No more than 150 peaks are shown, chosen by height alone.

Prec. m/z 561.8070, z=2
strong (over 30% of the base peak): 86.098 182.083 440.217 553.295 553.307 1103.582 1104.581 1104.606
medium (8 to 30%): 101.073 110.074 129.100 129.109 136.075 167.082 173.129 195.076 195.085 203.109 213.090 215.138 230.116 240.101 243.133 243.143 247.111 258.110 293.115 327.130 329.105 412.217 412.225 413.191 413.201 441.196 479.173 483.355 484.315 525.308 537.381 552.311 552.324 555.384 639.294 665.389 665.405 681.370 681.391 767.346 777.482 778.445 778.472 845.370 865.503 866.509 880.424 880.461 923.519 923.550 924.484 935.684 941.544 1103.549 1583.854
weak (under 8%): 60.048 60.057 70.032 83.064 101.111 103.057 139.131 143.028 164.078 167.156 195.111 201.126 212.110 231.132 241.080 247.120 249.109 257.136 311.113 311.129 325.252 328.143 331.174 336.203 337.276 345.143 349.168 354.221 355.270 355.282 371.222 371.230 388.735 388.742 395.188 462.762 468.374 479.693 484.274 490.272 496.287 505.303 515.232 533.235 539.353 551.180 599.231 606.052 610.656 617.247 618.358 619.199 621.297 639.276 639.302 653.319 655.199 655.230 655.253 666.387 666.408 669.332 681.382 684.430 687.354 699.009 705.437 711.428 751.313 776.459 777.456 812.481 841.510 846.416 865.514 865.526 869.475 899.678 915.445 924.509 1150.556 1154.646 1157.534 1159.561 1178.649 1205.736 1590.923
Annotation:
182.083,y1 +Y
311.129,y2 +E
552.311,y4 +KL
665.389,y5 +I
778.472,y6 +L
865.503,y7 +S
258.110,b2 +QE
345.143,b3 +S
812.481,b7
941.544,b8 +E
293.115,y2-18
240.101,b2-18
241.080,b2-17
327.130,b3-18
440.217,b4-18
441.196,b4-17
553.307,b5-18
681.391,b6-18
923.519,b8-18
924.509,b8-17
462.762,b8-17^2
101.073,a1
230.116,a2
553.295,precursor-17^2
355.270,LIK internal
371.230,KLE internal
484.315,IKLE internal
86.098,L/I immonium
136.075,Y immonium
666.387,y5 isotope
Top candidate: QESLIKLEY
Match confidence: high, 99%
Competing matches: nothing close
PTMs: none | Molecular formula: C51H83N11O17 | Calculated monoisotopic mass: 1121.5968 Da | Mass error: +2.3 ppm | Cleavages seen: 6 of 8 | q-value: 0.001 | Order taken from the database: Q1-E2, K6-L7

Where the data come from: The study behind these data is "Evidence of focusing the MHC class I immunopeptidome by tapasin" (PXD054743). The sample analysed here came from Homo sapiens. Non-denaturing cell lysis, MHC class I immunoaffinity purification with pan-HLA class I antibody W6/32, acid elution of peptides, fractionation into 9 peptide pools per line; DDA on a SCIEX TripleTOF 5600+. Conditions of this sample: strain: LCL 721.220; material: B-lymphoblast cell line; genotype: HLA-B*44:05 W147A mutant with tapasin; extract: MHC class I immunoaffinity purified peptides, acid eluted; fraction: 1. Sample preparation did not include digestion with a protease. The data come from TripleTOF 5600.